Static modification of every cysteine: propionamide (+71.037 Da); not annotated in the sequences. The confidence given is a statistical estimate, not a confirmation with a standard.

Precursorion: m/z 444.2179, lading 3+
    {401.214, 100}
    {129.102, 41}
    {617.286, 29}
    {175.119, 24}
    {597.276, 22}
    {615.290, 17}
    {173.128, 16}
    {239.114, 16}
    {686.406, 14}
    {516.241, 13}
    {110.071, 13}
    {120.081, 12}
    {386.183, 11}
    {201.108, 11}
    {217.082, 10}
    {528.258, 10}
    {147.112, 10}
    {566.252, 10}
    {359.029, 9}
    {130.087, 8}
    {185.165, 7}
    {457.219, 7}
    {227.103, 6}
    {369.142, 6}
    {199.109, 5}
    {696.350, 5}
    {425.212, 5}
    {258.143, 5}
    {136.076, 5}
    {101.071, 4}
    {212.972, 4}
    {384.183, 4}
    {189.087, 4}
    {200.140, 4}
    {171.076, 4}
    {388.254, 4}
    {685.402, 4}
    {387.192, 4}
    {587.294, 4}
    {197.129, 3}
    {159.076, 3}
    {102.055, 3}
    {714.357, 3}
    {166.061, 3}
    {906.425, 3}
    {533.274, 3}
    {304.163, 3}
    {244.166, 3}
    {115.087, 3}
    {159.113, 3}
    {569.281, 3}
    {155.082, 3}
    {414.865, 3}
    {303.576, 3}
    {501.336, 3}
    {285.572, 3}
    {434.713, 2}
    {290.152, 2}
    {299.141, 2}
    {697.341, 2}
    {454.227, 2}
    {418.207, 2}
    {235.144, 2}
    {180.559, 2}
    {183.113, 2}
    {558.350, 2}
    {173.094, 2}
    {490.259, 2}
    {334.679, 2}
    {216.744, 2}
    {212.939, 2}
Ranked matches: {"THFAASVTDPER": 0.99}
Precursor error: +0.4 ppm
Bonds covered: 10 of 11
Protein match: Acyl-CoA synthetase short-chain family member 3, mitochondrial (ACSS3, A7MB45)
Observed mass: 1329.632 Da
Marked peaks:
- imm. E, 102.06
- imm. H, 110.07
- imm. F, 120.08
- AS internal, 159.08
- y1, 175.12
- TD-CO internal, 189.09
- PE-CO internal, 199.11
- y3(2+), 201.11
- TD internal, 217.08
- PE internal, 227.10
- b2, 239.11
- ASV internal, 258.14
- FAA internal, 290.15
- b6-H2O(2+), 299.14
- y2, 304.16
- y3-NH3, 384.18
- b3, 386.18
- y3, 401.21
- b4, 457.22
- y4, 516.24
- b5, 528.26
- a6, 587.29
- b6-H2O, 597.28
- b6, 615.29
- y5, 617.29
- b7-H2O, 696.35
- b7, 714.36

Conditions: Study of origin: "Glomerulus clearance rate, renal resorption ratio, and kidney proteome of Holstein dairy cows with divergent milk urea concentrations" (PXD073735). Sample organism: Bos taurus. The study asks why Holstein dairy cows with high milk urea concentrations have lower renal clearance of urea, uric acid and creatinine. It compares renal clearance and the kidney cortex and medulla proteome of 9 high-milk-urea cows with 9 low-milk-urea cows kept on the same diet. Sample conditions: strain: German Holstein; material: kidney cortex and medulla; medium: total mixed ration, 15% crude protein. The protease here was trypsin. The experiment used Q Exactive HF as its mass spectrometer.